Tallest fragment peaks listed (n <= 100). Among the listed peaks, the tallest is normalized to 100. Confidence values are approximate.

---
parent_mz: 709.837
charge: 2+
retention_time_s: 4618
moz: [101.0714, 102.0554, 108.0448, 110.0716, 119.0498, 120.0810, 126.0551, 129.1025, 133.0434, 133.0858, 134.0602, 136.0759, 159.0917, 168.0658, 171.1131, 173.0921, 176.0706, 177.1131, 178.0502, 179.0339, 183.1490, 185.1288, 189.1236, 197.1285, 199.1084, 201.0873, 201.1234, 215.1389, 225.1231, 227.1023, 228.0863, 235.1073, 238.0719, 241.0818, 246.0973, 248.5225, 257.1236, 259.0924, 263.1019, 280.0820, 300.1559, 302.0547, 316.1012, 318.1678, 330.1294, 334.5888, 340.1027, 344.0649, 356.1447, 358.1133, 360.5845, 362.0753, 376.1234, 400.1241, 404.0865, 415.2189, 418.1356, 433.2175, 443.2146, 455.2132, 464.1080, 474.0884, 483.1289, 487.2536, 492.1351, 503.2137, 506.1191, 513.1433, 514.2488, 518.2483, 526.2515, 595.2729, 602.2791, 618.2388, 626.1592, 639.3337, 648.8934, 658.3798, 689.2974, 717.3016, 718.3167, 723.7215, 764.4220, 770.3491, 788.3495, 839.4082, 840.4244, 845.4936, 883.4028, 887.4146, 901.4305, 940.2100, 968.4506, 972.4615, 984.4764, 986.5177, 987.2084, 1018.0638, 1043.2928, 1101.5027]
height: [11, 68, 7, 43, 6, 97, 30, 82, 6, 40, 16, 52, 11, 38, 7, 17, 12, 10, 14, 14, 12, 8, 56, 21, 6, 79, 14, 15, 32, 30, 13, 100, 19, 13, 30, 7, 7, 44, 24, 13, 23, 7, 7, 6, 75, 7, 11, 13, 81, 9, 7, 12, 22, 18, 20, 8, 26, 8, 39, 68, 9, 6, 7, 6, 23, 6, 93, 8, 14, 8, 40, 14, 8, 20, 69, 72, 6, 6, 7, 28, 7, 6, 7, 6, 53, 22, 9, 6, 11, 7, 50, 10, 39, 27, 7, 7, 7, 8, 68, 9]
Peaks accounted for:
102.0554 → immonium E
120.0810 → immonium F
171.1131 → y2-H2O
189.1236 → y2
235.1073 → a2
263.1019 → b2
300.1559 → y3-H2O
318.1678 → y3
330.1294 → internal AEE
356.1447 → internal PEE
443.2146 → internal IAEE
455.2132 → internal PEEV
503.2137 → internal FPEE
518.2483 → y5
526.2515 → internal PEEVA
618.2388 → b5
639.3337 → internal PEEVAI
717.3016 → b6
770.3491 → b7-H2O
788.3495 → b7
883.4028 → b8-H2O
901.4305 → b8
972.4615 → b9
1101.5027 → b10
Top hit: DFPEEVAIAEELG
Est. probability: 0.99
Close rivals: -
Modified residues: none; Share of listed intensity explained: 40%; Cleavage: one end was not made by the enzyme

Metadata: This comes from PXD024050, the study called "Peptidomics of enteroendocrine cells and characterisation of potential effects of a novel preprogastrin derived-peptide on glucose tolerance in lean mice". Sample species: Mus musculus. The protein sample was treated with trypsin for digestion. Which instrument? Q Exactive.